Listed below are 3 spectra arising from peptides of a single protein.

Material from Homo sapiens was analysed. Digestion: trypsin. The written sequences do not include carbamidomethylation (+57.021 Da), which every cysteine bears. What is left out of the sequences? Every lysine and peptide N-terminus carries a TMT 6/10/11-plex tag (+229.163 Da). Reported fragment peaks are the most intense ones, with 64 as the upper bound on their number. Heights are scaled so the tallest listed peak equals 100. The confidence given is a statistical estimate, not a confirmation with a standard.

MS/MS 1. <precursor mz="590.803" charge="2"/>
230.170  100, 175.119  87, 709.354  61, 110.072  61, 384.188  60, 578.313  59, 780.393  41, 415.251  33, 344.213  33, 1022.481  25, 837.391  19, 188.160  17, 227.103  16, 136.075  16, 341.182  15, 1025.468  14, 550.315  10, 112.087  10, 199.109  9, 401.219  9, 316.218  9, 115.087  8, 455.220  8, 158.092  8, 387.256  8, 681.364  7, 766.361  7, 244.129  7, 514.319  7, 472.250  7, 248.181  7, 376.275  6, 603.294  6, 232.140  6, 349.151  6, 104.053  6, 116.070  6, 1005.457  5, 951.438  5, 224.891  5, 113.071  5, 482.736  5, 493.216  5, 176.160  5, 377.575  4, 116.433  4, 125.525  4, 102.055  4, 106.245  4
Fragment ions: 175.119 -> y1 +R, 401.219 -> y3 +PE, 472.250 -> y4 +A, 603.294 -> y5 +M, 766.361 -> y6 +Y, 837.391 -> y7 +A, 344.213 -> b1 +N, 415.251 -> b2 +A, 578.313 -> b3 +Y, 709.354 -> b4 +M, 780.393 -> b5 +A, 158.092 -> y1-NH3, 384.188 -> y3-NH3, 455.220 -> y4-NH3, 316.218 -> a1, 387.256 -> a2, 550.315 -> a3, 681.364 -> a4, 199.109 -> internal-PE-CO, 227.103 -> internal-PE, 102.055 -> E immonium, 104.053 -> M immonium, 112.087 -> R-NH3 immonium, 136.075 -> Y immonium, 230.170 -> intact tag
Match: NAYMAPER
Confidence: 99%

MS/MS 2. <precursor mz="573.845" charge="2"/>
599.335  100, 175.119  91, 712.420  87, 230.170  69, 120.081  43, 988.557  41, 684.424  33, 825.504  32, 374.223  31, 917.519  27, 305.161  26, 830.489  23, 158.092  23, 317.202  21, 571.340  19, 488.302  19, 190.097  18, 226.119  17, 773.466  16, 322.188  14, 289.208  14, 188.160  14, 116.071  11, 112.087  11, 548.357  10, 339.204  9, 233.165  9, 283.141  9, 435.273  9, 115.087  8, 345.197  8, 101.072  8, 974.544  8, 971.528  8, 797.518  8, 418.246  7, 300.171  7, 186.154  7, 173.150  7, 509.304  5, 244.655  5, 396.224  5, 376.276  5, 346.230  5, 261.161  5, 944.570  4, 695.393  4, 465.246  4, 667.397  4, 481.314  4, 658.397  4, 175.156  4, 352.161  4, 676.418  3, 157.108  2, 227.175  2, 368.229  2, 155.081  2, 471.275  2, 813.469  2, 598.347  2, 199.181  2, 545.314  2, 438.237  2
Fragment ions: 175.119 -> y1 +R, 322.188 -> y2 +F, 435.273 -> y3 +L, 548.357 -> y4 +L, 676.418 -> y5 +Q, 773.466 -> y6 +P, 830.489 -> y7 +G, 317.202 -> b1 +S, 374.223 -> b2 +G, 471.275 -> b3 +P, 599.335 -> b4 +Q, 712.420 -> b5 +L, 825.504 -> b6 +L, 157.108 -> y1-H2O, 158.092 -> y1-NH3, 305.161 -> y2-NH3, 418.246 -> y3-NH3, 813.469 -> y7-NH3, 695.393 -> b5-NH3, 289.208 -> a1, 346.230 -> a2, 571.340 -> a4, 684.424 -> a5, 155.081 -> internal-GP, 199.181 -> internal-LL-CO, 226.119 -> internal-PQ, 227.175 -> internal-LL, 233.165 -> internal-LF-CO, 261.161 -> internal-LF, 283.141 -> internal-GPQ, 339.204 -> internal-PQL, 396.224 -> internal-GPQL, 101.072 -> Q immonium, 112.087 -> R-NH3 immonium, 120.081 -> F immonium, 230.170 -> intact tag
Match: SGPQLLFR
Confidence: 99%

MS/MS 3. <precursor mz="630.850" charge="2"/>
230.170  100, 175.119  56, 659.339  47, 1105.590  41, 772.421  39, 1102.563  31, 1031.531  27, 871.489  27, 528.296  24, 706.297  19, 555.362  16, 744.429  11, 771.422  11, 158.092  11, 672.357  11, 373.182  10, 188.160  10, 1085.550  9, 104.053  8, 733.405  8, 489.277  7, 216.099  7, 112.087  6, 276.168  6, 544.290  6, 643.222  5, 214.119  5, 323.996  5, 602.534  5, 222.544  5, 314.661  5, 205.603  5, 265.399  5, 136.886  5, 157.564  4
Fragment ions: 175.119 -> y1 +R, 276.168 -> y2 +T, 489.277 -> y4 +VN, 733.405 -> y6 +ML, 528.296 -> b3 +PSN, 659.339 -> b4 +M, 772.421 -> b5 +L, 871.489 -> b6 +V, 158.092 -> y1-NH3, 373.182 -> y3-NH3, 744.429 -> a5, 214.119 -> internal-VN, 216.099 -> internal-NT, 104.053 -> M immonium, 112.087 -> R-NH3 immonium, 230.170 -> intact tag
Match: PSNMLVNTR
Confidence: 99%

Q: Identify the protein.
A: Dual specificity mitogen-activated protein kinase kinase 5 (MAP2K5, Q13163).

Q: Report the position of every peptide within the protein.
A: SGPQLLFR (35-42), PSNMLVNTR (286-294), NAYMAPER (320-327).

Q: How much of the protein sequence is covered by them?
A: The covered part amounts to 25 of 448 residues (6%).